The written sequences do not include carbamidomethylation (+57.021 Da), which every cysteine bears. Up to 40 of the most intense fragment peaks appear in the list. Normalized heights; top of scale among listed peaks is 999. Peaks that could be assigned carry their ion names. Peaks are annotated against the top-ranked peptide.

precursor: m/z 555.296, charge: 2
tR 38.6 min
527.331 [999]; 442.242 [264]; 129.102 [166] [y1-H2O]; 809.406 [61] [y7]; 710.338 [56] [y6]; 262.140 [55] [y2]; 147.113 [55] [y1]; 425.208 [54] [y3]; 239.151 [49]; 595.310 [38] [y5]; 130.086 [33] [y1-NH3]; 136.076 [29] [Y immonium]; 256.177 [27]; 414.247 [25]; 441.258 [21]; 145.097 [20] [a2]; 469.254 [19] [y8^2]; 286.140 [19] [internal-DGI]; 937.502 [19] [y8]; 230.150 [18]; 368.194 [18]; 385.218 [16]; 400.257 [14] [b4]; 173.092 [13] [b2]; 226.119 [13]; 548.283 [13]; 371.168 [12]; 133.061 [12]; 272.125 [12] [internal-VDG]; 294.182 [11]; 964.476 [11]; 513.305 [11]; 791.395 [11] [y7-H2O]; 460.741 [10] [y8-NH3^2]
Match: ATKVDGIYDK
Estimated confidence: 99%
Mods: none
Elemental formula: C49H80N12O17
Calculated mass: 1108.5764 Da
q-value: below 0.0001
From protein: Uridylate kinase (pyrH, Q8R6G5)
Protein positions: 161-170
Protein's organism: Fusobacterium nucleatum
Neutral mass: 1108.577 Da

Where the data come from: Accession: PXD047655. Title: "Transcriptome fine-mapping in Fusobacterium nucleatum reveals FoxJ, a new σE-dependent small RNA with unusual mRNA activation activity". This sample is of Fusobacterium nucleatum subsp. nucleatum ATCC 23726 origin. Protein cleavage by trypsin. Fragment spectra were generated by HCD and measured on Orbitrap Fusion.